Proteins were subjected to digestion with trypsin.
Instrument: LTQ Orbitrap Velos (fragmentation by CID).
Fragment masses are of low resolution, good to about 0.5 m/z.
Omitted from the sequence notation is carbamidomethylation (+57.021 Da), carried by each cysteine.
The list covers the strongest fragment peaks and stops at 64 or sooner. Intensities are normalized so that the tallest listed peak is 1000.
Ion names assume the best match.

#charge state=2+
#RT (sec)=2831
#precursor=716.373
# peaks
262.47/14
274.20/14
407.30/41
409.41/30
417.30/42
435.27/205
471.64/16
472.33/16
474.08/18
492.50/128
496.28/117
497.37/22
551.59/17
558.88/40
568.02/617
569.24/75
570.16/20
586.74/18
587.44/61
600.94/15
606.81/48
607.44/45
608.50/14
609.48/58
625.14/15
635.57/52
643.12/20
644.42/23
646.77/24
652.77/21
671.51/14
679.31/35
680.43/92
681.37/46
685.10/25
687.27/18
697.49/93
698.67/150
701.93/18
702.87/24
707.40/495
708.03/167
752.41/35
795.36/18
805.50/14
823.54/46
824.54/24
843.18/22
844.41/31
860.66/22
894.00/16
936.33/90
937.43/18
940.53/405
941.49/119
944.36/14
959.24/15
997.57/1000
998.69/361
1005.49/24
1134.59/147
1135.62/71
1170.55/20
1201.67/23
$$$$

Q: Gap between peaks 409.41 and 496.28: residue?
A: The observed gap, 86.87, agrees with the residue mass of serine (S), 87.03.

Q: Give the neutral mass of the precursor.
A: The expression (m/z − 1.00728) × 2 evaluates to 1430.731 Da.

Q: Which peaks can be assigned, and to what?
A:
409.41 → y(3)
496.28 → y(4)
609.48 → y(5)
680.43 → y(6)
940.53 → y(8)
997.57 → y(9)
1134.59 → y(10)
568.02 → y(10) 2+
435.27 → b(4)
492.50 → b(5)
752.41 → b(7)
823.54 → b(8)
558.88 → y(10)-H2O 2+
417.30 → b(4)-H2O
1005.49 → b(10)-H2O
407.30 → a(4)
707.40 → p-H2O 2+
497.37 → y(4) isotope
681.37 → y(6) isotope
824.54 → b(8) isotope
941.49 → y(8) isotope
998.69 → y(9) isotope
1135.62 → y(10) isotope

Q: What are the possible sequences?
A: (fo)-VGLHGPYALSFSR
Certainty: highly likely